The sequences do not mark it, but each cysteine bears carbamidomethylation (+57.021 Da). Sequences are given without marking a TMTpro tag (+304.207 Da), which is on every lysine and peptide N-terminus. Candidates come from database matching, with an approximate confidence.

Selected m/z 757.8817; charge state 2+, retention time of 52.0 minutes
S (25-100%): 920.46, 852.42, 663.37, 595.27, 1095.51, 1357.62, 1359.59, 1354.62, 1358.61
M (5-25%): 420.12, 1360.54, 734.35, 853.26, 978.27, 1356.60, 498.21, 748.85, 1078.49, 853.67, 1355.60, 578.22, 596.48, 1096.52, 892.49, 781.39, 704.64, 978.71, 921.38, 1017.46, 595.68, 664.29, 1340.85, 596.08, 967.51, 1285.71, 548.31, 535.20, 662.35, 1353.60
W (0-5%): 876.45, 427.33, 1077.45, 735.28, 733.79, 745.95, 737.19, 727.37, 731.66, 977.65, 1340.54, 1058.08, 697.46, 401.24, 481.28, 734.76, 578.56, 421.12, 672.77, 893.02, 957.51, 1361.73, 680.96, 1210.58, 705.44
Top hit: DQDAWPPPER
Conf.: very high
PTMs: only the fixed ones
Formula: C61[13C]7H100N16[15N]2O21
Theoretical neutral mass: 1513.7486 Da
Error: +0.2 ppm
Explained intensity: 61%
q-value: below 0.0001
Protein's organism: Streptomyces formicae
Observed mass: 1513.749 Da
Order taken from the database: P8-E9
Fragment annotation:
401.24  y3
420.12  b1
421.12  b1 13C
481.28  y4-17
498.21  y4
548.31  b2
578.22  y5-17
595.27  y5
663.37  b3
664.29  b3 13C
734.35  b4
748.85  precursor-18^2+
781.39  y6
852.42  y7
853.26  y7 13C
892.49  a5
920.46  b5
921.38  b5 13C
967.51  y8
1017.46  b6
1077.45  y9-18
1078.49  y9-17
1095.51  y9
1340.54  b9

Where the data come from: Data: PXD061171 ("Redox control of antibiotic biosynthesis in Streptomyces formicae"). Material from Streptomyces formicae was analysed. The sample: material: whole-cell biomass; medium: SFM agar; time: 5 days growth. The protein sample was treated with trypsin for digestion. Instrument: Orbitrap Eclipse (fragmentation by CID). Expect fragment mass errors of up to 0.5 m/z.